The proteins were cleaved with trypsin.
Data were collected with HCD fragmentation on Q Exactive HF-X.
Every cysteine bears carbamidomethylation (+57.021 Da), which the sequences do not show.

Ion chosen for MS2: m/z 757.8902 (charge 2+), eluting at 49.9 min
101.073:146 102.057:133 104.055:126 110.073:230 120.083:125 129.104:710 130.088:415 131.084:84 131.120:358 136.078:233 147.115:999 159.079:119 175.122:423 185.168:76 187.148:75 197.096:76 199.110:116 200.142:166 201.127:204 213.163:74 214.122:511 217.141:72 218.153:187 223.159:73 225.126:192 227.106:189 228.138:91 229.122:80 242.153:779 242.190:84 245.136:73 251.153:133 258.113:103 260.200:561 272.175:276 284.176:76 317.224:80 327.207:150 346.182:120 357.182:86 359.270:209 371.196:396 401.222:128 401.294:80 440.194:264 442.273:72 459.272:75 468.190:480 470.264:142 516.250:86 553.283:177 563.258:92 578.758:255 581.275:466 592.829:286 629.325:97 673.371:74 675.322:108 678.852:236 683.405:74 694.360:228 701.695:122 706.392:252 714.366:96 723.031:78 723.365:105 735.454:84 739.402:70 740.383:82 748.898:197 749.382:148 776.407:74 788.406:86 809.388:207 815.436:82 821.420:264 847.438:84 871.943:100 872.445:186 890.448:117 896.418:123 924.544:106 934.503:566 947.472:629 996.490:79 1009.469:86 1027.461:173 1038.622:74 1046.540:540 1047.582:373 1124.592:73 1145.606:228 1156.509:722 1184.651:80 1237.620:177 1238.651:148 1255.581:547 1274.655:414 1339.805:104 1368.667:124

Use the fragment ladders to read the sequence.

The precursor appears at m/z 757.8902 with charge 2+; its neutral mass is 1513.766 Da.

Reading the y ions from the C-terminus, with water plus a proton (19.018) as the start:
y1 147.115: +128.097 = K
y2 260.200: +113.085 = L/I
y3 359.270: +99.070 = V
y? 706.392: +347.122 = a gap, left open
y? 821.420: +115.028 = D
y? 934.503: +113.083 = L/I
y? 1047.582: +113.079 = L/I
y? 1184.651: +137.069 = H
MH+ minus the last y ion: 330.12 = a gap, left open

From the N-terminus, the b series, with one proton (1.007) as its origin:
b2 159.079: +158.072 = possibly A + S, or G + T (order not shown)
b? 468.190: +309.111 = a gap, left open
b? 581.275: +113.085 = L/I
b? 694.360: +113.085 = L/I
b? 809.388: +115.028 = D
b? 896.418: +87.030 = S
b? 1027.461: +131.043 = M
b? 1156.509: +129.048 = E
b? 1255.581: +99.072 = V
b? 1368.667: +113.086 = L/I
Delta mass, final b ion to full peptide (MH+ minus water): 128.10 = K

Between the cleavages of b 159.079 and y 1184.651, by the precursor mass: 172.05 = possibly D + G (order not shown)

Putting the steps together: {158.072}{172.05}HLLDSMEVLK. This is not a full sequence. Mass does not tell L from I, so L stands for either.

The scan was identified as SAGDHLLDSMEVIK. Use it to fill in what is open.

158.072: SA, 158.069 by calculation
172.05: GD, 172.048 by calculation
The peptide's calculated mass is 1513.745 Da.

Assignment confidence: 99%
Fragment ions: 147.115: y1, 260.200: y2, 359.270: y3, 706.392: y6, 821.420: y7, 934.503: y8, 1047.582: y9, 1184.651: y10, 592.829: y10++, 678.852: y12++, 714.366: y13++, 159.079: b2, 468.190: b5, 581.275: b6, 694.360: b7, 809.388: b8, 896.418: b9, 1027.461: b10, 1156.509: b11, 578.758: b11++, 1255.581: b12, 1368.667: b13, 129.104: y1-H2O, 130.088: y1-NH3, 242.190: y2-H2O, 131.084: a2, 440.194: a5, 553.283: a6, 749.382: parent-NH3++, 185.168: int VI-CO, 201.127: int LD-CO, 213.163: int VI, 223.159: int HL-CO, 229.122: int LD, 251.153: int HL, 102.057: E immonium, 104.055: M immonium, 110.073: H immonium
Probable second peptide in the scan: LQEVVGNFIDEPR, charge 2, m/z 758.40; its peaks: 175.122: y1, 242.153: b2, 272.175: y2, 371.196: b3, 401.222: y3, 470.264: b4, 516.250: y4, 776.407: y6, 890.448: y7, 947.472: y8, 1046.540: y9, 1145.606: y10, 1274.655: y11